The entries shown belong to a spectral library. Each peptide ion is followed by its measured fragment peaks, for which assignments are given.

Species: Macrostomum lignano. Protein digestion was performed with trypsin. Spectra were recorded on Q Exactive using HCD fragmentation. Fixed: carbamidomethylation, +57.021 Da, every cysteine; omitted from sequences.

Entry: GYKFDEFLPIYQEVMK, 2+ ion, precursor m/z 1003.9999
101.07 0.026 (immonium Q) | 102.06 0.020 (immonium E) | 104.05 0.017 (immonium M) | 110.07 0.070 | 120.08 0.148 (immonium F)
129.07 0.021 | 129.10 1.000 (y1-H2O+) | 130.09 0.050 (y1-NH3+) | 136.08 0.166 (immonium Y) | 141.10 0.016
147.11 0.079 (y1+) | 159.09 0.036 | 169.13 0.019 | 173.13 0.020 | 175.12 0.037
183.15 0.116 | 193.10 0.072 (a2+) | 195.11 0.016 | 197.13 0.022 | 199.11 0.018
200.14 0.020 | 201.12 0.024 | 203.12 0.015 | 211.14 0.072 | 215.14 0.018
229.12 0.021 | 231.15 0.032 | 240.10 0.022 | 245.08 0.028 | 258.11 0.031
263.10 0.025 | 277.12 0.029 | 278.15 0.083 (y2+) | 292.13 0.056 | 292.17 0.026
304.17 0.016 | 331.18 0.029 (b3-H2O+) | 349.19 0.035 (b3+) | 357.18 0.025 (internal QEV) | 374.21 0.044 (internal PIY)
377.22 0.043 (y3+) | 391.20 0.025 (internal KFD) | 391.23 0.018 | 392.14 0.075 (internal FDE) | 421.17 0.042 (internal YQE)
478.25 0.045 (b4-H2O+) | 496.25 0.077 (b4+) | 502.27 0.053 (internal PIYQ) | 506.27 0.045 (y4+) | 520.24 0.026 (internal KFDE)
539.21 0.020 (internal FDEF) | 603.31 0.017 | 611.28 0.032 (b5+) | 631.31 0.085 (internal PIYQE) | 634.32 0.041 (y5+)
640.37 0.025 | 641.37 0.039 | 730.38 0.046 (internal PIYQEV) | 740.33 0.016 (b6+) | 780.39 0.032
797.39 0.048 (y6+) | 1001.48 0.020 | 1007.52 0.112 (y8+) | 1120.60 0.019 (y9+)
Assignment confidence: confident, 99%

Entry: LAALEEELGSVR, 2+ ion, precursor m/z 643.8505
101.07 0.274 | 102.06 0.122 (immonium E) | 104.05 0.098 | 110.07 0.268 | 115.09 0.122
120.08 1.000 | 129.07 0.091 | 129.10 0.387 | 136.08 0.346 | 143.12 0.104
155.08 0.085 | 157.10 0.124 | 157.13 0.998 (a2+) | 159.09 0.279 | 166.09 0.124
169.10 0.095 | 169.13 0.096 | 173.09 0.139 | 173.13 0.076 | 175.12 0.364 (y1+)
177.10 0.093 | 183.08 0.134 | 183.15 0.184 | 185.09 0.140 | 185.13 0.933 (b2+)
185.16 0.122 | 197.13 0.144 | 199.18 0.127 | 201.09 0.175 | 201.12 0.145
209.48 0.876 | 209.49 0.096 | 211.14 0.198 | 215.14 0.138 | 217.14 0.188
226.12 0.188 | 227.18 0.119 | 229.12 0.104 | 231.11 0.107 | 241.08 0.079
242.15 0.084 | 243.13 0.134 | 249.12 0.101 | 256.17 0.459 (b3+) | 272.17 0.166
277.12 0.162 | 297.16 0.145 | 298.18 0.339 | 311.13 0.126 | 312.14 0.137
341.25 0.084 (a4+) | 369.25 0.087 (b4+) | 370.25 0.101 | 397.24 0.122 | 398.25 0.159
418.24 0.236 (y4+) | 531.33 0.162 (y5+) | 660.37 0.128 (y6+) | 741.46 0.078 | 789.41 0.198 (y7+)
918.45 0.354 (y8+) | 1003.56 0.084 | 1031.54 0.138 (y9+) | 1102.58 0.147 (y10+)
Assignment confidence: confident, 99%

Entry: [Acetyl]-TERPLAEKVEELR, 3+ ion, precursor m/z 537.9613
101.07 0.045 | 102.06 0.167 (immonium E) | 110.07 0.152 | 116.07 0.039 (a1+) | 120.08 0.038
120.08 0.370 | 129.10 1.000 | 136.08 0.416 | 141.10 0.058 | 143.12 0.063
145.06 0.038 | 147.11 0.058 | 155.08 0.062 | 156.08 0.058 | 157.13 0.050
158.09 0.062 (y1-NH3+) | 159.09 0.051 | 169.10 0.053 | 173.13 0.047 | 175.12 0.346 (y1+)
183.15 0.088 | 187.14 0.047 | 191.12 0.048 | 195.11 0.041 | 197.13 0.103
201.12 0.075 | 207.11 0.121 | 209.69 0.667 | 209.70 0.254 | 211.14 0.067
215.14 0.071 | 235.11 0.044 | 240.13 0.127 | 244.13 0.064 | 249.12 0.046
251.10 0.058 | 259.09 0.047 | 269.12 0.052 | 271.18 0.052 (y2-NH3+) | 277.12 0.058
282.18 0.074 (internal PLA) | 288.20 0.346 (y2+) | 295.16 0.106 | 304.26 0.054 | 358.16 0.048 (internal VEE)
387.23 0.085 (y6++) | 417.24 0.113 (y3+) | 429.21 0.132 (b3+) | 453.93 0.037 | 509.23 0.044 (b4-NH3+)
516.62 0.060 | 525.30 0.044 | 533.80 0.065 (b9++) | 546.29 0.343 (y4+) | 639.35 0.144 (b5+)
645.36 0.390 (y5+) | 682.39 0.090 (a6+) | 710.38 0.184 (b6+) | 734.91 0.044 (y12++) | 773.45 0.075 (y6+)
811.43 0.132 (a7+) | 839.43 0.264 (b7+) | 856.45 0.059 | 967.52 0.045 (b8+)
Assignment confidence: confident, 99%

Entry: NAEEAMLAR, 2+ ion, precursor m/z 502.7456
102.06 0.326 (immonium E) | 104.05 0.074 (immonium M) | 104.07 0.088 | 104.11 0.205 | 110.07 0.124
113.07 0.198 | 115.05 0.074 | 120.08 0.182 | 122.08 0.359 | 129.10 0.399
130.05 0.109 | 130.09 0.128 | 134.99 0.181 | 136.08 0.244 | 141.07 0.348
147.11 0.177 | 148.06 0.189 | 158.09 1.000 (a2+) | 159.08 0.125 | 159.09 0.212
162.00 0.080 | 167.02 0.151 | 169.06 0.198 (b2-NH3+) | 169.10 0.088 | 171.08 0.097
173.09 0.145 (internal AE-CO) | 175.12 0.508 (y1+) | 177.00 0.146 | 184.07 0.214 | 186.09 0.540 (b2+)
187.14 0.085 | 201.09 0.166 (internal AE) | 201.12 0.072 | 202.06 0.121 | 209.03 0.167
215.14 0.077 | 225.03 0.091 | 227.04 0.070 | 229.13 0.081 (y2-NH3+) | 231.10 0.074 (internal EE-CO)
235.14 0.082 | 241.08 0.096 (internal EE-H2O) | 246.16 0.205 (y2+) | 256.09 0.120 | 259.09 0.106 (internal EE)
274.06 0.071 | 298.10 0.115 (b3-NH3+) | 312.12 0.070 (internal AEE-H2O) | 313.02 0.073 | 315.13 0.220 (b3+)
330.13 0.091 (internal AEE) | 333.19 0.134 | 359.24 0.249 (y3+) | 490.28 0.334 (y4+) | 561.32 0.676 (y5+)
583.31 0.135 | 633.32 0.164 | 672.35 0.141 (y6-H2O+) | 690.36 0.753 (y6+) | 742.33 0.079
801.39 0.161 (y7-H2O+) | 819.40 0.820 (y7+) | 890.44 0.100 (y8+) | 900.43 0.321
Assignment confidence: confident, 99%

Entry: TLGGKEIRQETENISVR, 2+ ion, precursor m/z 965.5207
101.07 0.126 (immonium Q) | 110.07 0.065 | 115.09 0.090 | 129.10 0.436 | 157.11 0.065 (y1-H2O+)
158.09 0.145 (y1-NH3+) | 159.11 0.066 | 175.12 1.000 (y1+) | 183.11 0.077 | 186.12 0.089 (internal GK)
187.14 0.401 (a2+) | 200.14 0.456 (internal NI-CO) | 204.13 0.206 | 211.11 0.078 | 215.14 0.125 (b2+)
216.10 0.191 (internal EN-CO) | 226.12 0.110 | 228.13 0.397 (internal NI) | 243.15 0.117 (internal GGK) | 244.09 0.067 (internal EN)
257.16 0.075 (y2-NH3+) | 258.11 0.077 (internal QE) | 274.19 0.100 (y2+) | 283.14 0.093 | 327.13 0.066 (internal TEN-H2O)
329.18 0.067 (b4+) | 335.18 0.178 | 342.18 0.093 | 344.19 0.085 (y3-NH3+) | 345.14 0.074 (internal TEN)
354.18 0.070 | 361.22 0.120 (y3+) | 389.18 0.156 | 457.28 0.104 (b5+) | 463.23 0.075
493.28 0.067 | 507.26 0.066 | 586.32 0.116 (b6+) | 588.35 0.256 (y5+) | 592.28 0.076
594.30 0.074 | 672.87 0.306 (y11++) | 673.37 0.372 (y11++ isotope) | 703.31 0.067 | 720.34 0.104
728.87 0.144 (b13++) | 751.48 0.076 | 818.44 0.166 (y7+) | 820.43 0.072 | 835.36 0.180
849.95 0.066 (y15-NH3++) | 855.51 0.073 (b8+) | 858.45 0.088 (y15++) | 935.50 0.117 | 943.51 0.440
944.01 0.561 | 948.50 0.141 | 956.52 0.181 (precursor-H2O++) | 957.01 0.615 (precursor-NH3++) | 1075.54 0.107 (y9+)
1112.61 0.086 (b10+) | 1173.56 0.097 | 1230.59 0.117 | 1231.59 0.142
Assignment confidence: confident, 99%